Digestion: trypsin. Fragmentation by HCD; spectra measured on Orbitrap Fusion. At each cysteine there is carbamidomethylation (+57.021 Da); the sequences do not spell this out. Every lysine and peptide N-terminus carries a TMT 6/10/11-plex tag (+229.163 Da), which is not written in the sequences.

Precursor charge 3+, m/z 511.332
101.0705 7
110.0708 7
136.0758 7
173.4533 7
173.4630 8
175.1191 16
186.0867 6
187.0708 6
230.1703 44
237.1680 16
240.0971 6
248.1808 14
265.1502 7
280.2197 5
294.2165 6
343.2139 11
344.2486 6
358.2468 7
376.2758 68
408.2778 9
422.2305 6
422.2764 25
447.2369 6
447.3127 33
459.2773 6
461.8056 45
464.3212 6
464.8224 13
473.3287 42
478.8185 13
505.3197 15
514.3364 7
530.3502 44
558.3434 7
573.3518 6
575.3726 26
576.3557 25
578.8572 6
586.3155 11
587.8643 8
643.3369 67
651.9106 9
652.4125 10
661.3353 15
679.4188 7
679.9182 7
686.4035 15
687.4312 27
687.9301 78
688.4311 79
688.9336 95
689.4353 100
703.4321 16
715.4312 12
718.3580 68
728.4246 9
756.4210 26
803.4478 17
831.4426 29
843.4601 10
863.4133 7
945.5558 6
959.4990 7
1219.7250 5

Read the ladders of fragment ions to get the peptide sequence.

The precursor appears at m/z 511.332 with charge 3+; its neutral mass is 1530.974 Da.

y series, C-terminal end first, starting from the mass of water plus a proton (19.018):
y1 376.2758: +357.2580 = K(+229.16)
y2 505.3197: +129.0439 = E
y3 576.3557: +71.0360 = A
y4 689.4353: +113.0796 = L/I
y6 945.5558: +256.1205 = a gap consistent with Q + Q
Delta (MH+ - last y): 586.43 = K(+229.16) with the terminal +229.16

Result: K(256.1205 Da)LAEK, incomplete where a mass is shown. I and L are not distinguished.

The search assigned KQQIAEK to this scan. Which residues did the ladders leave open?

256.1205 Da is QQ, whose residues add up to 256.117.
Whole peptide: calculated 1530.970 Da, measured 1530.974.

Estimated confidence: 99%
Labelled peaks: 689.4353 [y4], 376.2758 [y1], 230.1703 [cleaved tag], 422.2764 [b3^2], 576.3557 [y3], 505.3197 [y2], 478.8185 [b4^2], 558.3434 [y3-H2O], 358.2468 [b2^2], 514.3364 [b5^2], 101.0705 [immonium Q], 578.8572 [b6^2], 945.5558 [y6], 294.2165 [b1^2]